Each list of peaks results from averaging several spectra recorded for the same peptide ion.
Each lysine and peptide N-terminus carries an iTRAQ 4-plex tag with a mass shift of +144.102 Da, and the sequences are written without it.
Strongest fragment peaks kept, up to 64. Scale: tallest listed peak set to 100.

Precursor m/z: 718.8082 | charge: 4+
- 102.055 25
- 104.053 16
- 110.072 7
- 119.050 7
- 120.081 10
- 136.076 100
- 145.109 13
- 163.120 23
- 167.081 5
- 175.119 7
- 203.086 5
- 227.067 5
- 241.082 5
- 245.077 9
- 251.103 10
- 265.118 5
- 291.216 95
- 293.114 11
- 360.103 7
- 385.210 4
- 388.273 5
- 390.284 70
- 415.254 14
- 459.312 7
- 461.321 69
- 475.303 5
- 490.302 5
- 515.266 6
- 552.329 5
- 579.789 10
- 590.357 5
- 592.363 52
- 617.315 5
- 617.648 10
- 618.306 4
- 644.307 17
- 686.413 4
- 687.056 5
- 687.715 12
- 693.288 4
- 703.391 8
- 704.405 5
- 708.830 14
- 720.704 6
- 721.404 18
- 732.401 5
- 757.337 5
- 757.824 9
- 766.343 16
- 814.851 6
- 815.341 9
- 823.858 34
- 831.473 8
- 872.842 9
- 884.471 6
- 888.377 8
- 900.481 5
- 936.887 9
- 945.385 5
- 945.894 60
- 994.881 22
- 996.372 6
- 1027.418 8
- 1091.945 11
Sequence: NRPGYVS[Phospho]EEEEDDEDYEMAVK 99%
Mods: phosphorylation on S7; Calculated mass: 2871.2038 Da; Intensity explained: 80%; Protein: E3 SUMO-protein ligase RanBP2 (Ranbp2, Q9ERU9)
Ions assigned:
y1 291.216
y2 390.284
y3 461.321
y4 592.363
y5 721.404
y6 884.471
b2 415.254
b5 732.401
b11^2 757.824
b12^2 815.341
b13^2 872.842
b15^2 994.881
y5-H2O 703.391
b7-H3PO4 900.481
b8-H3PO4^2 515.266
b9-H3PO4^2 579.789
b10-H3PO4^2 644.307
b11-H3PO4^2 708.830
b12-H3PO4^2 766.343
b13-H3PO4^2 823.858
b14-H3PO4^2 888.377
b15-H3PO4^2 945.894
b16-H3PO4^2 1027.418
b17-H3PO4^2 1091.945
a5 704.405
internal MA 203.086
internal ED-H2O 227.067
internal ED 245.077
internal YE-CO 265.118
internal YE 293.114
internal EDD 360.103
imm(E) 102.055
imm(M) 104.053
imm(Y) 136.076
intact tag 145.109

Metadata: The biological source of the sample is Mus musculus. Fragmented by HCD.